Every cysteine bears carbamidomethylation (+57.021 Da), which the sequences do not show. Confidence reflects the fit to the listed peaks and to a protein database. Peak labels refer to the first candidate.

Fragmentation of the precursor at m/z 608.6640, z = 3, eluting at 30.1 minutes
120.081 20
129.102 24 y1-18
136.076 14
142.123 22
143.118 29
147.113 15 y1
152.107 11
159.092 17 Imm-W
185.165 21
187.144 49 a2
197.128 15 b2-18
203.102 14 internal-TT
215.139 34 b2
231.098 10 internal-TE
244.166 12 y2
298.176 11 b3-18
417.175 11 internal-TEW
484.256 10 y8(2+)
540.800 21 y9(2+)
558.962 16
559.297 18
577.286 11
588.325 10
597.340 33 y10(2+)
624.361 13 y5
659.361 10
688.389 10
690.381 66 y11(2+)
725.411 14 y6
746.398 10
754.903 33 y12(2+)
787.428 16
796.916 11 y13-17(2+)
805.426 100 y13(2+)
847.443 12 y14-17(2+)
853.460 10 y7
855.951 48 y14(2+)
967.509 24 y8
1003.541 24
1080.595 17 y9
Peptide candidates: {"LTTEWLLNQTSHRPK": 0.99}
Mods: none
Formula: C81H130N24O24
Monoisotopic mass: 1822.9690 Da
Error: +0.7 ppm
Intensity explained: 72%
Observed mass: 1822.970 Da
Order not fixed by the main ion series: S11-R13

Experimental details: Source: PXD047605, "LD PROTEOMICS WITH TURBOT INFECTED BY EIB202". The origin of the sample is Scophthalmus maximus. Recorded for this sample: material: liver lipid droplets; time: 48 hours post-injection; treatment: PBS injection (control). The sample was digested using trypsin. Instrument = Q Exactive HF; fragmentation = HCD.